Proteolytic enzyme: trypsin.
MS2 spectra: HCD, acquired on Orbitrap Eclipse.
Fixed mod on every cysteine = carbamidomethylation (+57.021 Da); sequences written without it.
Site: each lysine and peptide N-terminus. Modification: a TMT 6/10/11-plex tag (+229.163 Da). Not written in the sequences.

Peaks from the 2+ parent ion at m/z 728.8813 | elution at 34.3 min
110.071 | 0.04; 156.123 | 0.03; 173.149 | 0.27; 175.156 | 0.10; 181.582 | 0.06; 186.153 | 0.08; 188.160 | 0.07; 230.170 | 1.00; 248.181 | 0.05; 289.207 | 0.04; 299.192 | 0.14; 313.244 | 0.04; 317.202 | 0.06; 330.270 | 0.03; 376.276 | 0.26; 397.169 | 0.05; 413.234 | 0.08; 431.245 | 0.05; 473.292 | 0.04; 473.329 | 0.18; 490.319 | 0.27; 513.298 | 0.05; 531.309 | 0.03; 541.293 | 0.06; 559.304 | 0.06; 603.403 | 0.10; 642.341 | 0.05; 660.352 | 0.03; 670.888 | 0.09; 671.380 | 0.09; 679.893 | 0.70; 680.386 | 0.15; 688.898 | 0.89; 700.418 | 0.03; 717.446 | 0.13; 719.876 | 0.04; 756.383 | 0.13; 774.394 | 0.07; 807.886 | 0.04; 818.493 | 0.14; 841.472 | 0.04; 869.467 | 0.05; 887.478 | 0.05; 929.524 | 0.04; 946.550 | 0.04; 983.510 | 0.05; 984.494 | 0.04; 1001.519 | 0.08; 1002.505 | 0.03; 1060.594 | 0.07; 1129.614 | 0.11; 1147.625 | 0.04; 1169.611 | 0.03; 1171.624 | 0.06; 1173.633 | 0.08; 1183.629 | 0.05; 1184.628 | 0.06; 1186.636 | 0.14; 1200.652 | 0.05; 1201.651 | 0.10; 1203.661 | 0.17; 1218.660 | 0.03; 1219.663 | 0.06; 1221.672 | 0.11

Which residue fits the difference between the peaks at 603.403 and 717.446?
Gap: 114.043 | Match: asparagine (N) | Residue mass: 114.043

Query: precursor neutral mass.
First m/z − 1.00728, then × 2: 1455.748 Da.

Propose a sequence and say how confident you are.
S(+79.97)NQTNINK
Probability correct: 0.99

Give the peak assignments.
230.170 (whole tag) | 376.276 (y1) | 397.169 (b1) | 413.234 (b2-H3PO4) | 473.292 (y2-NH3) | 490.319 (y2) | 541.293 (b3-H3PO4) | 603.403 (y3) | 642.341 (b4-H3PO4) | 679.893 (parent-H3PO4 2+) | 700.418 (y4-NH3) | 717.446 (y4) | 719.876 (parent-H2O 2+) | 756.383 (b5-H3PO4) | 818.493 (y5) | 869.467 (b6-H3PO4) | 929.524 (y6-NH3) | 946.550 (y6) | 983.510 (b7-H3PO4) | 1060.594 (y7)

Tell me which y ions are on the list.
y1, y2, y3, y4, y5, y6 and y7.

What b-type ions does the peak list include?
b1.

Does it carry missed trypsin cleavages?
Count: 0.